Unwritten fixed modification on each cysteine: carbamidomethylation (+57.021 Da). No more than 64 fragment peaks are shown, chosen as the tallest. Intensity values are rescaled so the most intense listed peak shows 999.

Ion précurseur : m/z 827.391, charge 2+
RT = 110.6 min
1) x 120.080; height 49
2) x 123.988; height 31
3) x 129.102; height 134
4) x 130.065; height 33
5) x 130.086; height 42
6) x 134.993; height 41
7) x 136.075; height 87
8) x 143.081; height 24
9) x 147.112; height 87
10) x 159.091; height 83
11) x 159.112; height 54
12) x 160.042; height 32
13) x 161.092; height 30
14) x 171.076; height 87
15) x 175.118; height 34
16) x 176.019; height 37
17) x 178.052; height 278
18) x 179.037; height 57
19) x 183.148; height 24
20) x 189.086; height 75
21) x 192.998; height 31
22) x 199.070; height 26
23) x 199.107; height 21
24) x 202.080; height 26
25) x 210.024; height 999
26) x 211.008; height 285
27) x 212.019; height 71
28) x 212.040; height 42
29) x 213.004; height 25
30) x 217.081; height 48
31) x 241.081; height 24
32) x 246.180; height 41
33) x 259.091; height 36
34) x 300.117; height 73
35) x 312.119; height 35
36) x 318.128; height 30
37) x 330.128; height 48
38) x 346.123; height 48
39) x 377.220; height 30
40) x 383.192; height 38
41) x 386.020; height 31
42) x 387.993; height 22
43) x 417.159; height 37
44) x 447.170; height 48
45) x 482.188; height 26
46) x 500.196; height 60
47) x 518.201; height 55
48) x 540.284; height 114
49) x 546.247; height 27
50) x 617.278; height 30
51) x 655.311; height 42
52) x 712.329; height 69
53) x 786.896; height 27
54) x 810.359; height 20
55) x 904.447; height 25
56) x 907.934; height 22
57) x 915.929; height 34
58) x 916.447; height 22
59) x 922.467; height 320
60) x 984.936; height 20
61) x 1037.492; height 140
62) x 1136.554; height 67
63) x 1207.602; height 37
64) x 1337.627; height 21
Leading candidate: TSEEAVDPLGN(deam)YMVK 0.99
Modifications: deamidation on N11; Chemical formula: C71H112N16O27S; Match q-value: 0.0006; Protein's organism: Homo sapiens; Order not fixed by the main ion series: T1-S2, P8-L9
Fragment assignments: 147.112 = y1+, 246.180 = y2+, 377.220 = y3+, 540.284 = y4+, 655.311 = y5+, 712.329 = y6+, 922.467 = y8+, 1037.492 = y9+, 1136.554 = y10+, 1207.602 = y11+, 189.086 = b2+, 318.128 = b3+, 447.170 = b4+, 617.278 = b6+, 129.102 = y1-H2O+, 130.086 = y1-NH3+, 171.076 = b2-H2O+, 300.117 = b3-H2O+, 500.196 = b5-H2O+, 161.092 = a2+, 312.119 = internal EEA-H2O, 330.128 = internal EEA, 346.123 = internal SEE, 383.192 = internal AVDP, 417.159 = internal SEEA, 136.075 = imm(Y)

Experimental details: The study covers Homo sapiens and Mus musculus. Digest: trypsin. Analysis was carried out on Q Exactive.